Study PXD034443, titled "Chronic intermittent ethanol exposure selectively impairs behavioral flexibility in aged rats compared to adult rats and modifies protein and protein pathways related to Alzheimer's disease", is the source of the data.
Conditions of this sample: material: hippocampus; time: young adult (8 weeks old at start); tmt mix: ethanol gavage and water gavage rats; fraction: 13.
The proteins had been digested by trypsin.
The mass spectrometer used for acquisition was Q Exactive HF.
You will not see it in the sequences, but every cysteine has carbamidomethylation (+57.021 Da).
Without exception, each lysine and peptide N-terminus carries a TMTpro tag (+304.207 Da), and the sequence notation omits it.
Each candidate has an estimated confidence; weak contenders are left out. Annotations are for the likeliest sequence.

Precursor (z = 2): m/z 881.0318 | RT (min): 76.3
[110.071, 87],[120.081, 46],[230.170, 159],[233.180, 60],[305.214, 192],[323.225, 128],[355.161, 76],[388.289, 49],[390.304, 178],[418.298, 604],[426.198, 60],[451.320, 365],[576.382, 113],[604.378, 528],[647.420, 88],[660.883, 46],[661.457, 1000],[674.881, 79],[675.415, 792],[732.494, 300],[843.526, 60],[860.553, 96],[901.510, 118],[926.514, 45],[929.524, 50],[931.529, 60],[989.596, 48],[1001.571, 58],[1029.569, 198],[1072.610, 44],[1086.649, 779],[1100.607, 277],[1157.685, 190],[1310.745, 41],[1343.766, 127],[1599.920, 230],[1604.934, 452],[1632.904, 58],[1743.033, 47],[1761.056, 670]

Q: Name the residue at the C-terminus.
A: Lysine (K).

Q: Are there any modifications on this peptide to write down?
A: Modifications to report: none.

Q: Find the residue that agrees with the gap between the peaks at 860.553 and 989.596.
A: Taking the difference yields 129.043, in agreement with glutamate (E), residue mass 129.043.

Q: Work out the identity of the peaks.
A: 451.320 y(1), 661.457 y(3), 732.494 y(4), 860.553 y(5), 989.596 y(6), 1086.649 y(7), 1157.685 y(8), 1343.766 y(9), 418.298 b(1), 604.378 b(2), 675.415 b(3), 901.510 b(5), 1029.569 b(6), 1100.607 b(7), 1310.745 b(9), 843.526 y(5)-NH3, 390.304 a(1), 576.382 a(2), 647.420 a(3), 1001.571 a(6), 1072.610 a(7), 1761.056 precursor, 355.161 int. PEQ, 426.198 int. APEQ, 305.214 cleaved tag

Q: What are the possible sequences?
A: LWAPEQAPLK
Estimated confidence: very strong

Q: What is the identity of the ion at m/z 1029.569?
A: m/z 1029.569 corresponds to b(6), i.e. the first 6 residues (LWAPEQ), charge 1+.

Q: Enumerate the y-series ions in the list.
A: y1, y3, y4, y5, y6, y7, y8 and y9.

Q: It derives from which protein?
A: Destrin (Dstn, Q7M0E3), residues 103 to 112; it is shared, with other genes numbering 1.